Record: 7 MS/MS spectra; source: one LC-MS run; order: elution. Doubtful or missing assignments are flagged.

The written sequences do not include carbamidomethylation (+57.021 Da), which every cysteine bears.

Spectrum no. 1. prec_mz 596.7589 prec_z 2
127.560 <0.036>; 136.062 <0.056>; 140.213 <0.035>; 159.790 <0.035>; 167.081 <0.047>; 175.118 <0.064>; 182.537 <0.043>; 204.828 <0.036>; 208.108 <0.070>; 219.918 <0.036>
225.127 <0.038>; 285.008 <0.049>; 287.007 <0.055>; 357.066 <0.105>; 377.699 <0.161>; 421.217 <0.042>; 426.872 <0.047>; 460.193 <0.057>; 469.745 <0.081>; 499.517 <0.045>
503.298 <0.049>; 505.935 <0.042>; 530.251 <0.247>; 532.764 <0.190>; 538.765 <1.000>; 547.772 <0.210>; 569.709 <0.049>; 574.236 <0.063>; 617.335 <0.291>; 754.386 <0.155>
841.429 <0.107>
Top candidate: none found

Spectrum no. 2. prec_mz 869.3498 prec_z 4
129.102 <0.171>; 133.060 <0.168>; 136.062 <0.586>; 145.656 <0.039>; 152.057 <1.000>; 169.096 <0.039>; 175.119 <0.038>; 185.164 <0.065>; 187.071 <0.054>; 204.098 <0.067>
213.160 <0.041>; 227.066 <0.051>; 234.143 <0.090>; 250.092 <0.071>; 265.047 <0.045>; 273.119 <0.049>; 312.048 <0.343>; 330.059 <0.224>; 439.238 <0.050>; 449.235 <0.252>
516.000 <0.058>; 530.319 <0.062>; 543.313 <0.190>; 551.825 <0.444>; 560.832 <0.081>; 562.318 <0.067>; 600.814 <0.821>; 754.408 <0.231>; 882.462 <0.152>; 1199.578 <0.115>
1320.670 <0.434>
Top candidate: no peptide assigned

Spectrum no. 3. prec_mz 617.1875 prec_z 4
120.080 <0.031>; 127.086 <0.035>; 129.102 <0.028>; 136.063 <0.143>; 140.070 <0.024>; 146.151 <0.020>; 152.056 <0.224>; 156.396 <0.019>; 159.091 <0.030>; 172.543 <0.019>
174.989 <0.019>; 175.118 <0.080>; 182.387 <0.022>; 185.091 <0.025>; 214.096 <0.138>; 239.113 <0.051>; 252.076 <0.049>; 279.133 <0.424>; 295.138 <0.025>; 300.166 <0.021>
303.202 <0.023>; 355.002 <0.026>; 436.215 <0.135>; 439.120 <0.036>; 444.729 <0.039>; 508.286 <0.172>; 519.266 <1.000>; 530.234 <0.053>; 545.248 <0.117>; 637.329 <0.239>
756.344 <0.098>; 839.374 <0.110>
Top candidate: none found

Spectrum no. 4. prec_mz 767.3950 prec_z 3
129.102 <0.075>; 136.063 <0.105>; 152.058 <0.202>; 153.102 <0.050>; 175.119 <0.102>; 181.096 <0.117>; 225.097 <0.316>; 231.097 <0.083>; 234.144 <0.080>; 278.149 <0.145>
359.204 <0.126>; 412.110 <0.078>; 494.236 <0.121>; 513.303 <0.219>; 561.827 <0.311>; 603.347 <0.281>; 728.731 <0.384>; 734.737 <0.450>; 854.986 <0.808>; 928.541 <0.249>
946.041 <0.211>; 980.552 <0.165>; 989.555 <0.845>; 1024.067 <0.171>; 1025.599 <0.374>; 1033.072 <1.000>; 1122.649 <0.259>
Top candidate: not identified

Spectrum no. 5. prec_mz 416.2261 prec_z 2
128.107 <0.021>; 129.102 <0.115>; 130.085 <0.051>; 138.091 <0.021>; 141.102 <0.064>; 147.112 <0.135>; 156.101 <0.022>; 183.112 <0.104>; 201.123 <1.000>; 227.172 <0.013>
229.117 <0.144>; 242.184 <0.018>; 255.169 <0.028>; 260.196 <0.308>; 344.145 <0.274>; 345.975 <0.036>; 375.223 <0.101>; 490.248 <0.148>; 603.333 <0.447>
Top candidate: DLIDDLK (possible); DLLDDLK (possible)
Leucine and isoleucine cannot be told apart here.
Assignments for the leading candidate:
201.123 a2
603.333 y5
260.196 y2
344.145 internal IDD
490.248 y4
229.117 b2
147.112 y1
129.102 y1-H2O
375.223 y3
130.085 y1-NH3
242.184 y2-H2O

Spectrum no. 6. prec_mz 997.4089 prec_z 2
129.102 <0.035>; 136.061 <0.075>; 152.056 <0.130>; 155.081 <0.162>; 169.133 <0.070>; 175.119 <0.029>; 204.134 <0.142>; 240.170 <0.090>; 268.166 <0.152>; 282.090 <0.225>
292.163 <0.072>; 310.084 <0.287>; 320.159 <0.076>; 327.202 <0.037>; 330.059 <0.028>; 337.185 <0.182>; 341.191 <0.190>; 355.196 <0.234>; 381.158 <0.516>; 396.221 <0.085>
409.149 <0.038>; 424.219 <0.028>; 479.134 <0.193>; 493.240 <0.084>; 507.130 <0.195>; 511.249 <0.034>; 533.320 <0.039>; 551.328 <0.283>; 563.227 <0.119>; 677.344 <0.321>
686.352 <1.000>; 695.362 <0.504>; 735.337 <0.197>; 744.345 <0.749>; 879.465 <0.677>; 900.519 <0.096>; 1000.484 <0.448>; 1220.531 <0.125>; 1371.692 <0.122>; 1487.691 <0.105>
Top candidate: unidentified

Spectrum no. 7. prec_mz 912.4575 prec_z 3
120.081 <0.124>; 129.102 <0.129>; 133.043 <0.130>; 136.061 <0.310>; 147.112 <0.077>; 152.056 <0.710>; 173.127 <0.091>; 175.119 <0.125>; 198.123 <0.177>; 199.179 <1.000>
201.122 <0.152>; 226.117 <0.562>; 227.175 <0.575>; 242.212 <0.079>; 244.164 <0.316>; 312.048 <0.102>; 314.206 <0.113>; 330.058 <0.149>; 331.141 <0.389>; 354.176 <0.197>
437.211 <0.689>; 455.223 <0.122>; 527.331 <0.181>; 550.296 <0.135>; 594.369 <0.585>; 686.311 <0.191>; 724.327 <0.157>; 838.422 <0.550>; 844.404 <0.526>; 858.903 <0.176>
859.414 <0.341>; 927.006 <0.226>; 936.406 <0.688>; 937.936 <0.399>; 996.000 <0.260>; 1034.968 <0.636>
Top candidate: unknown

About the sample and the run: Sample source (organism): Homo sapiens. Proteolysis was carried out with trypsin. Source instrument: Q Exactive Plus.